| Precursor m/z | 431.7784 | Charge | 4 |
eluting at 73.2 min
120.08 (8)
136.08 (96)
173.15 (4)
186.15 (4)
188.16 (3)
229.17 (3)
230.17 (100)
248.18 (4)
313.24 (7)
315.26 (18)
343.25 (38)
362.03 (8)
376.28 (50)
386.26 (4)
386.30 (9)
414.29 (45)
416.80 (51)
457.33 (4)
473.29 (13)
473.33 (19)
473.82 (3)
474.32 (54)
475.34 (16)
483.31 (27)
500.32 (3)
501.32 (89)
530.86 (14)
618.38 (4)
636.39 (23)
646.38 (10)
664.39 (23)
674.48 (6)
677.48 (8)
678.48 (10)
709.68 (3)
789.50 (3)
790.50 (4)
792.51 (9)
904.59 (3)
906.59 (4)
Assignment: [TMT6plex]-LASYLDK[TMT6plex]VK[TMT6plex]
Conf.: 99%
PTMs: a TMT 6/10/11-plex tag on the N-terminus, a TMT 6/10/11-plex tag on K7 and a TMT 6/10/11-plex tag on K9; Molecular formula: C72[13C]12H141N14[15N]3O20; Monoisotopic mass: 1723.0852 Da; Backbone bonds with an ion: 8 of 8; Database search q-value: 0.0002
Peaks accounted for:
* 230.17 = whole tag
* 136.08 = imm Y
* 501.32 = b3
* 474.32 = y4(2+)
* 416.80 = y3(2+)
* 376.28 = y1
* 414.29 = b2
* 343.25 = b1
* 483.31 = b3-18
* 636.39 = a4
* 664.39 = b4
* 473.33 = a3
* 315.26 = a1
* 475.34 = y2
* 530.86 = y5(2+)
* 473.29 = internal-DK[TMT6plex]
* 646.38 = b4-18
* 386.30 = a2
* 457.33 = y2-18

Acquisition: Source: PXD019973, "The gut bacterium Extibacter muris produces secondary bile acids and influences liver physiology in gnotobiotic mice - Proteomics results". Species sampled: Mus musculus. Conditions of this sample: material: liver. For digestion, trypsin was used. The instrument was Q Exactive HF.